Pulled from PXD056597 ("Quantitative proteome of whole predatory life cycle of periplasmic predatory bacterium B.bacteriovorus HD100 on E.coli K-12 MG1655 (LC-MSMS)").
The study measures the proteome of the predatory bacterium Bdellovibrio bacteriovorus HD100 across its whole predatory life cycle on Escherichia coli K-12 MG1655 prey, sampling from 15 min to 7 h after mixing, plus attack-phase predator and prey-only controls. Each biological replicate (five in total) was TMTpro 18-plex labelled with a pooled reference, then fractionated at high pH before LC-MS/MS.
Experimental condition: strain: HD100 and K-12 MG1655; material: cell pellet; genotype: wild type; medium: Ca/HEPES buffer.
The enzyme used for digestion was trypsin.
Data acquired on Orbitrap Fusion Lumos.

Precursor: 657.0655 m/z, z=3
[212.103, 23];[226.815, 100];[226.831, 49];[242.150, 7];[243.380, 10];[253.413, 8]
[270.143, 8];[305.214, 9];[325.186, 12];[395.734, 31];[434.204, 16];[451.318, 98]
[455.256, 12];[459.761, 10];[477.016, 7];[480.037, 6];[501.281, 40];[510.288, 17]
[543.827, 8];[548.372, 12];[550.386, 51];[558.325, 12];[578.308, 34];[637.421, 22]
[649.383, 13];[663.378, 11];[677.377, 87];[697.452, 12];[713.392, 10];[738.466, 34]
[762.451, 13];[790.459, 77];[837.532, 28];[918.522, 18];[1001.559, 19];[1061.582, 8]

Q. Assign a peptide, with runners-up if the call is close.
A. [TMTpro]-SGEVLQTIVTSVK[TMTpro] (99%)

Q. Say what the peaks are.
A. 242.150: int. LQ, 305.214: tag ion, 451.318: y1, 550.386: y2, 578.308: b3, 637.421: y3, 649.383: a4, 677.377: b4, 738.466: y4, 790.459: b5, 837.532: y5, 918.522: b6, 1001.559: b7-H2O